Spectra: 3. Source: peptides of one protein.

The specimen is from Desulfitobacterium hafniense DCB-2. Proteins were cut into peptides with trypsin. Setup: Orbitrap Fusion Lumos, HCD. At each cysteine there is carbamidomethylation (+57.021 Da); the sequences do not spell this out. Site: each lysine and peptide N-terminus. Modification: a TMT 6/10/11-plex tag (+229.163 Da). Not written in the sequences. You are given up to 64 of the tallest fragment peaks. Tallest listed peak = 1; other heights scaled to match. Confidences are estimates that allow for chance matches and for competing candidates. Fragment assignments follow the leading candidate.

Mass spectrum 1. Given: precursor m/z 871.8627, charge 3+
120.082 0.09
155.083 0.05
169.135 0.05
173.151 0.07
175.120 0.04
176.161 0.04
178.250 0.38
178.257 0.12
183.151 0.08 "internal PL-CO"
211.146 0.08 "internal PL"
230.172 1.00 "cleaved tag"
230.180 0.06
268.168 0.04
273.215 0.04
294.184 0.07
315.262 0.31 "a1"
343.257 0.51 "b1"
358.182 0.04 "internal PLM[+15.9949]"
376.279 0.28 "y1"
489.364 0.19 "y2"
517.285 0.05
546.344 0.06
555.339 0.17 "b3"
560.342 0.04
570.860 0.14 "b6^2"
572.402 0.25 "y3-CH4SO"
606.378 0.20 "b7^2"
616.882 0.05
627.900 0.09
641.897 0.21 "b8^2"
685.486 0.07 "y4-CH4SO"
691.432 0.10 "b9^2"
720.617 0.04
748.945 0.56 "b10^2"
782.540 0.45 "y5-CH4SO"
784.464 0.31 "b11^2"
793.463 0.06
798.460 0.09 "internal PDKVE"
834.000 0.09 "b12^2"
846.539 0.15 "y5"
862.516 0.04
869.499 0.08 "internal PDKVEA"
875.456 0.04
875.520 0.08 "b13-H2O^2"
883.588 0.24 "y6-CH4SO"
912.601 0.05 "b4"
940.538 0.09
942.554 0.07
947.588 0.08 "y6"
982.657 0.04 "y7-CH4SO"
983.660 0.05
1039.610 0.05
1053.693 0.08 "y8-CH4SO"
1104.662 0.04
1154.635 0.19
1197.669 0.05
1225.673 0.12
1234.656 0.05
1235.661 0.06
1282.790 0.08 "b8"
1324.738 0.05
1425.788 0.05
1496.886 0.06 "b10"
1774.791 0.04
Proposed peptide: IPDKVEAAVDAVTPLM[+15.9949]IK
ID confidence: high, 99%
Competing matches: none

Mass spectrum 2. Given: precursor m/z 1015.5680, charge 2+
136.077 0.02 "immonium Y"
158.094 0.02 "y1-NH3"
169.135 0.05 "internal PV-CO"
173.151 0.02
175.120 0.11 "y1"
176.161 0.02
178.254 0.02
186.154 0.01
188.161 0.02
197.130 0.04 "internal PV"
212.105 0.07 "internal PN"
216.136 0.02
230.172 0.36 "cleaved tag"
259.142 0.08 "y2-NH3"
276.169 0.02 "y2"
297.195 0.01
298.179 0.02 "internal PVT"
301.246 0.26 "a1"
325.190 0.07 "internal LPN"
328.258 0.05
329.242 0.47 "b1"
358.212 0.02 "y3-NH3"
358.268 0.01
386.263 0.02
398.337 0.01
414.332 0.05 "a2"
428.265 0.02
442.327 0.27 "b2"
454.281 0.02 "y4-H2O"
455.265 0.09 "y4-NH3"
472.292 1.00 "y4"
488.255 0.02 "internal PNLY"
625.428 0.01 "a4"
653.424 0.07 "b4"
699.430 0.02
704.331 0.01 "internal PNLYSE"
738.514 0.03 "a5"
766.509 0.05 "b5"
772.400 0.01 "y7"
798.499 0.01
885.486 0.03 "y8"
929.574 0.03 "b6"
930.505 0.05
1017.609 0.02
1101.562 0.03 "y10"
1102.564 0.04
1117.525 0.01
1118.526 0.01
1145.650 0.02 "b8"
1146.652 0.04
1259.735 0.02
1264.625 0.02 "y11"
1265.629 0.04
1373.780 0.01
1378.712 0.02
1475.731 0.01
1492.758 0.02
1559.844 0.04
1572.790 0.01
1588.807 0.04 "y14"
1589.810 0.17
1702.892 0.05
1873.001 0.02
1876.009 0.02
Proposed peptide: VLPNLYSELNADPVTR
ID confidence: high, 99%
Competing matches: none

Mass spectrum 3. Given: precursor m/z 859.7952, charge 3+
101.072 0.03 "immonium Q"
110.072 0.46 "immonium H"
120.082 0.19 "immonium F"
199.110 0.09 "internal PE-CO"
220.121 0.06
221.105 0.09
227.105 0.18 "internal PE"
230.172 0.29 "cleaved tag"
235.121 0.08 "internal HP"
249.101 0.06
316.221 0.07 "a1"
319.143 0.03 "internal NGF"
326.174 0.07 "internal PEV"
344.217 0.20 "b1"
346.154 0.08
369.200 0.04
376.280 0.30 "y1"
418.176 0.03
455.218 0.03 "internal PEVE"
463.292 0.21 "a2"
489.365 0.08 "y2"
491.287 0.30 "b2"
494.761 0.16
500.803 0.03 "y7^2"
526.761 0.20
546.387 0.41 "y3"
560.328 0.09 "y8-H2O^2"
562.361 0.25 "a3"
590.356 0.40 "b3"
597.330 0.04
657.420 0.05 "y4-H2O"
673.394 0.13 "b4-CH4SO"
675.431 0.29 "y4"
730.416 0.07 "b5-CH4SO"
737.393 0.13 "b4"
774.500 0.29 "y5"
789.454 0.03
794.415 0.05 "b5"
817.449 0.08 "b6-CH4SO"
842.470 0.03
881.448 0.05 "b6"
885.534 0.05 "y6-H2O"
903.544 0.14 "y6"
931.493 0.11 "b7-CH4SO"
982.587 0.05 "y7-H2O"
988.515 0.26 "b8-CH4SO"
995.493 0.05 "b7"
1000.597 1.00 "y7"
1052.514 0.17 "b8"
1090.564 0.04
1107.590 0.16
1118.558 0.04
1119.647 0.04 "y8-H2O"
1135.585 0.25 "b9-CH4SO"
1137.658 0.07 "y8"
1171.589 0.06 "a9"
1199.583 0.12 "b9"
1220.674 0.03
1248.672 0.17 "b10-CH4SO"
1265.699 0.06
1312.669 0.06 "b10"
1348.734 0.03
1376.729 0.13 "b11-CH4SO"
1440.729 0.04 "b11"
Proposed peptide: NFVM[+15.9949]GSNGFLQHPEVEGLK
ID confidence: high, 99%
Competing matches: none

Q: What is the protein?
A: Uroporphyrinogen decarboxylase (URO-D) domain-containing protein (Dhaf_3885, B8FSB3).

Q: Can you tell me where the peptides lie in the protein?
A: NFVMGSNGFLQHPEVEGLK (87-105), VLPNLYSELNADPVTR (124-139), IPDKVEAAVDAVTPLMIK (204-221).

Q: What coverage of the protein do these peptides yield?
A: 53 of 381 residues; coverage 14%.